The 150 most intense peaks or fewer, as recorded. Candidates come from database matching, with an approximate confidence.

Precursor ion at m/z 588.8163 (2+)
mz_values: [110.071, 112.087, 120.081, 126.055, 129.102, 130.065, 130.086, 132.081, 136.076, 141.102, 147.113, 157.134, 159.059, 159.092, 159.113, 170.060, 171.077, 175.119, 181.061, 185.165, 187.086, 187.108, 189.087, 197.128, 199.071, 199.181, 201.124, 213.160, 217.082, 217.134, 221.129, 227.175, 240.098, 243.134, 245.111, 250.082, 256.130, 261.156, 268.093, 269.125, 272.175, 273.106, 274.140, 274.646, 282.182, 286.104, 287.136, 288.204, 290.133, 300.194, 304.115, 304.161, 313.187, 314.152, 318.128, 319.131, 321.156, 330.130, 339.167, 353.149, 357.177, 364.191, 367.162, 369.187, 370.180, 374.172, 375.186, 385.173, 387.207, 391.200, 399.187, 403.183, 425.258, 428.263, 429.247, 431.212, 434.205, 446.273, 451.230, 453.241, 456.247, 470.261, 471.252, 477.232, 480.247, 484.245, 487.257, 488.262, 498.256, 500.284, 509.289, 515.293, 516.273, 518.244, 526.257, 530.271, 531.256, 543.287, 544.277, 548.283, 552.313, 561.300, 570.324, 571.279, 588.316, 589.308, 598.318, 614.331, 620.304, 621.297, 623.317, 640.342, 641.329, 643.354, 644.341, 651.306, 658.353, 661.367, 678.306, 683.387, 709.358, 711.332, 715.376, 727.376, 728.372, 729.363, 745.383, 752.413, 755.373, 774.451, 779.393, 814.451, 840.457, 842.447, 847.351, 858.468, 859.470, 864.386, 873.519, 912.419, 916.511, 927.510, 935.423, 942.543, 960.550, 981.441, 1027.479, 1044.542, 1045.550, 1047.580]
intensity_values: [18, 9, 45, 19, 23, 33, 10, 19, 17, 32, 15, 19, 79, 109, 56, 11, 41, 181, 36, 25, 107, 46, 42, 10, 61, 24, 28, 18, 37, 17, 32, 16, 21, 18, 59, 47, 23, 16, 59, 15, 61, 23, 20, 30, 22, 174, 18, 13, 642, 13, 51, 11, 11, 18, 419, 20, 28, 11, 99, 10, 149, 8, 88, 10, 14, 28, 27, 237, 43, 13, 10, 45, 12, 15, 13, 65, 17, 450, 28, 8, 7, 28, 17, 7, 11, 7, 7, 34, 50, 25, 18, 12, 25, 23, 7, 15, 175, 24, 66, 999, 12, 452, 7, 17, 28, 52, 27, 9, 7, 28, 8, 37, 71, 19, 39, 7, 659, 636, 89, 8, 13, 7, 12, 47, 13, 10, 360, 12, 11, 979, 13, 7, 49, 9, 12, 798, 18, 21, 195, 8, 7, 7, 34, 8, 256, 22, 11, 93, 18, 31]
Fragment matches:
- 112.087: imm R-NH3
- 120.081: imm F
- 159.113: int(SV-CO)
- 175.119: y1
- 185.165: int(VI-CO)
- 187.108: int(SV)
- 189.087: a2
- 199.071: b2-H2O
- 199.181: int(II-CO)
- 213.160: int(VI)
- 217.082: b2
- 227.175: int(II)
- 256.130: int(SSV-H2O)
- 274.140: int(SSV)
- 282.182: int(SVI-H2O)
- 286.104: b3-H2O
- 287.136: y2-NH3
- 300.194: int(SVI)
- 304.115: b3
- 304.161: y2
- 374.172: int(PFE)
- 375.186: a4
- 385.173: b4-H2O
- 403.183: b4
- 428.263: y7-H2O²⁺
- 434.205: y3-NH3
- 451.230: y3
- 487.257: int(IPFE)
- 498.256: b5-H2O
- 515.293: y9-H2O²⁺
- 530.271: y4-H2O
- 531.256: y4-NH3
- 548.283: y4
- 643.354: y5-H2O
- 644.341: y5-NH3
- 661.367: y5
- 774.451: y6
- 873.519: y7
- 942.543: y8-H2O
- 960.550: y8
- 1047.580: y9
Best match: ESSVIIPFER, very strong, 99%
Elemental formula: C53H85N13O17; Calculated mass: 1175.6186 Da; Matched intensity: 42%; Protein: Tyrosinase copper-binding domain-containing protein (g.24547, A0A1B6ERM2); Measured neutral mass: 1175.618 Da

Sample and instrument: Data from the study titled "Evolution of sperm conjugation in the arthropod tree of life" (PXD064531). The sample: organism: Cuerna striata; material: spermatostyles (pooled from several males); extract: SDS-PAGE gel slice, in-gel tryptic digest; fraction: gel slice 3. Protease for the digest: trypsin. Analysis was carried out on Orbitrap Fusion Lumos.